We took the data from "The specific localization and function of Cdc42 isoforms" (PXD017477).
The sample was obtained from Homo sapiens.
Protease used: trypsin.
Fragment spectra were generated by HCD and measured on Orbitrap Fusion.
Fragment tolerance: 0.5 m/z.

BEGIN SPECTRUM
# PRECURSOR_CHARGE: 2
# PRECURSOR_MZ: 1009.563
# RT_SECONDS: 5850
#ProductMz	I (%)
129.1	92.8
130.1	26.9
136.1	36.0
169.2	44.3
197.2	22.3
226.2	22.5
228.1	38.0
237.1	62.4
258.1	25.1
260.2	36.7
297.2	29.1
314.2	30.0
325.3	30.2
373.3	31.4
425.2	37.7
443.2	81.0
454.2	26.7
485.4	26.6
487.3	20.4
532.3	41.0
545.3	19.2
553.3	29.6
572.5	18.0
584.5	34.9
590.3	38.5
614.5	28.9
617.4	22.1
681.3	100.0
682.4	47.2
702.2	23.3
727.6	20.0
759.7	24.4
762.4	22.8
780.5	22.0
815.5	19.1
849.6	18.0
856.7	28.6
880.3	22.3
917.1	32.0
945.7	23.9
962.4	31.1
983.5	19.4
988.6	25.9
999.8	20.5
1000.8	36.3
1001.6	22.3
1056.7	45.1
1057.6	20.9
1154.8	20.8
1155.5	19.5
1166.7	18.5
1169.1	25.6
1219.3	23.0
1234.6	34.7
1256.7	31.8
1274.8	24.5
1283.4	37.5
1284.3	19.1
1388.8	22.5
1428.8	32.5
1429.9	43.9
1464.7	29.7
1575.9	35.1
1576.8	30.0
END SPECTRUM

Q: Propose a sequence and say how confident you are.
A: {"ANKEFGDSLSLEILQIIK": "99%"}

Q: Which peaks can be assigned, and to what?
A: y1-H2O 129.1, y2 260.2, b3-NH3 297.2, b3 314.2, y3 373.3, b4-H2O 425.2, b4 443.2, b5 590.3, y5 614.5, y6 727.6, b7 762.4, y16²⁺ 917.1, b9 962.4, precursor-H2O²⁺ 1000.8, y9 1056.7, y9 M+1 1057.6, y11 1256.7, y13 1428.8, y14 1575.9, y14 M+1 1576.8

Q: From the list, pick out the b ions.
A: b3, b4, b5, b7 and b9.

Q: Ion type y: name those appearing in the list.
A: y2, y3, y5, y6, y9, y11, y13, y14 and y16.